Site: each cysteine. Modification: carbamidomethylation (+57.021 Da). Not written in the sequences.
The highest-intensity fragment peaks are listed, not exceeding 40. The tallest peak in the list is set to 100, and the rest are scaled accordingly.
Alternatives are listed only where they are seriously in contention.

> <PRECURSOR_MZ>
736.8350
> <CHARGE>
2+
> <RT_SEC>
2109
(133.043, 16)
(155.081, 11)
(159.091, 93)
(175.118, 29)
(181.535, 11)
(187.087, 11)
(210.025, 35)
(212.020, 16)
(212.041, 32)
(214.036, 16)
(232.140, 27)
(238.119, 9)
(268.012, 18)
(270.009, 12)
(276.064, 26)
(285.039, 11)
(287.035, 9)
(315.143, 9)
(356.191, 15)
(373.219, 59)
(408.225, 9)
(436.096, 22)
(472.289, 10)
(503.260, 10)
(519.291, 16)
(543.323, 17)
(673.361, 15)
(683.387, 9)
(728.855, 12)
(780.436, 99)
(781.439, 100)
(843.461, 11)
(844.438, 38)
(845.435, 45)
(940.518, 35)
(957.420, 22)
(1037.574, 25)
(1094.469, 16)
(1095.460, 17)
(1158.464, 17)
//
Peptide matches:
* CDCPPGLAVGVDGR 0.99
Calculated monoisotopic mass: 1471.6548 Da
Precursor mass error: +0.5 ppm
Intensity explained: 23%
Cleavages seen: 8 of 13
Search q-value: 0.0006
Protein match: Fibrillin-2 (Fbn2, Q61555)
Position in protein: 675-688
Organism: Mus musculus
Neutral mass: 1471.655 Da
Annotated peaks:
133.04 → a1
175.12 → y1
232.14 → y2
276.06 → b2
436.10 → b3
503.26 → y5
519.29 → y11 2+
673.36 → y7
843.46 → y9
940.52 → y10
1037.57 → y11

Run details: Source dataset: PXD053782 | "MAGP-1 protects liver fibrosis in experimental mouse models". Species: Mus musculus. Sample conditions: material: liver extracellular matrix scaffold; genotype: wild type (Mfap2+/+ littermate); treatment: carbon tetrachloride (CCl4) injection; time: 8 weeks of CCl4; extract: decellularized insoluble matrix, in-solution digest. The digestion used trypsin. How were the spectra acquired? On LTQ Orbitrap Elite, using HCD.